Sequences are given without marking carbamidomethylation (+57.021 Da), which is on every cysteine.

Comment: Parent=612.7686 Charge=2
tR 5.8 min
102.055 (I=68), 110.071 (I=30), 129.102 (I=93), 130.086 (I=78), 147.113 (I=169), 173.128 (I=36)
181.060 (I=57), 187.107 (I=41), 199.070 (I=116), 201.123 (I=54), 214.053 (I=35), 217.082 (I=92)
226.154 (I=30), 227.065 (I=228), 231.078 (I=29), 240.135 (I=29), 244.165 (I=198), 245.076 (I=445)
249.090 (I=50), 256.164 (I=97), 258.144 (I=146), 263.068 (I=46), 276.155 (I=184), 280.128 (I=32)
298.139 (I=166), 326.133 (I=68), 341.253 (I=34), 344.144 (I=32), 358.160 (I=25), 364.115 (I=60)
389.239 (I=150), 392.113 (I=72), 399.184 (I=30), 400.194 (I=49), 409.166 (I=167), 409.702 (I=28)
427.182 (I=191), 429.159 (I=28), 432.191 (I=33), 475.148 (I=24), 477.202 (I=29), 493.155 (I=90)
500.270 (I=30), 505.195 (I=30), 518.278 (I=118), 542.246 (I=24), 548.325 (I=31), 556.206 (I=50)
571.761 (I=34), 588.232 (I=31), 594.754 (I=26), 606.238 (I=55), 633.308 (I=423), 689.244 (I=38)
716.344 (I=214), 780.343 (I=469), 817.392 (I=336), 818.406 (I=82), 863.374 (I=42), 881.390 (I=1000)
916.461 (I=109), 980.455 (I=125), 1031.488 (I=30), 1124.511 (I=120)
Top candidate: EDVTM[Oxidation]DEIEK [0.99]
PTMs: oxidation on M5
Calculated monoisotopic mass: 1223.5227 Da
Precursor mass error: -0.1 ppm
Bonds covered: 8 of 9
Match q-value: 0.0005
Precursor neutral mass: 1223.523 Da
Order taken from the database: E1-D2
Ions assigned:
102.06,a1
129.10,y1-H2O
130.09,y1-NH3
147.11,y1
173.13,internal VT-CO
201.12,internal VT
217.08,a2
227.07,b2-H2O
231.08,internal TM[Oxidation]-H2O
245.08,b2
249.09,internal TM[Oxidation]
258.14,y2-H2O
263.07,internal M[Oxidation]D
276.16,y2
326.13,b3-H2O
344.14,b3
358.16,internal DEI
364.12,internal TM[Oxidation]D
389.24,y3
392.11,internal M[Oxidation]DE
427.18,b4-H2O
432.19,y7-H2O^2
493.16,internal TM[Oxidation]DE
500.27,y4-H2O
505.20,internal M[Oxidation]DEI
518.28,y4
633.31,y5
689.24,b6-H2O
716.34,y6-CH4SO
780.34,y6
817.39,y7-CH4SO
863.37,y7-H2O
881.39,y7
916.46,y8-CH4SO
980.46,y8
1031.49,y9-CH4SO

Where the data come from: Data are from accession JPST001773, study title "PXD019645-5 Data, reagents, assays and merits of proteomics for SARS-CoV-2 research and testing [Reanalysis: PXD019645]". Digestion: trypsin. Instrument | Orbitrap Fusion Lumos.